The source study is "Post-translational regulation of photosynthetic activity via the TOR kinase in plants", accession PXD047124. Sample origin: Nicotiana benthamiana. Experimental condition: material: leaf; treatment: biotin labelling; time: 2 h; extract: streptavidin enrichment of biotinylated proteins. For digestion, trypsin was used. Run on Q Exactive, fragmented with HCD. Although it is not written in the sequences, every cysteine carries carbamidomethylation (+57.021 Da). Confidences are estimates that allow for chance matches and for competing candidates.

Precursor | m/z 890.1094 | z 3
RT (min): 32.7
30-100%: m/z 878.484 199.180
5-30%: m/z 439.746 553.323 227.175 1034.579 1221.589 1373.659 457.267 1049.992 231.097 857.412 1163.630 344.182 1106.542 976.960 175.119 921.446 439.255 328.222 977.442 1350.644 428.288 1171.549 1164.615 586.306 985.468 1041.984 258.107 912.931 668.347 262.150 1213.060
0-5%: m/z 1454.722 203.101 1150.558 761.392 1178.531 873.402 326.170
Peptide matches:
  LITELEQQSGDYQEGVPLDHQIR [99%]
Modifications: none; Calculated monoisotopic mass: 2667.3140 Da; Bond coverage: 14 of 22; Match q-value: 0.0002
Fragment assignments: 175.119 [y_1] | 199.180 [a_2] | 203.101 [TE-CO internal] | 227.175 [b_2] | 231.097 [TE internal] | 258.107 [EQ internal] | 326.170 [y_5-NH3^2] | 328.222 [b_3] | 344.182 [ITE internal] | 439.255 [b_4-H2O] | 439.746 [y_7^2] | 457.267 [b_4] | 553.323 [y_4] | 668.347 [y_5] | 857.412 [y_15^2] | 878.484 [y_7] | 912.931 [y_16-NH3^2] | 921.446 [y_16^2] | 976.960 [y_17-NH3^2] | 985.468 [y_17^2] | 1034.579 [y_9] | 1049.992 [y_18^2] | 1106.542 [y_19^2] | 1163.630 [y_10] | 1213.060 [y_21-NH3^2] | 1221.589 [y_21^2] | 1454.722 [y_12]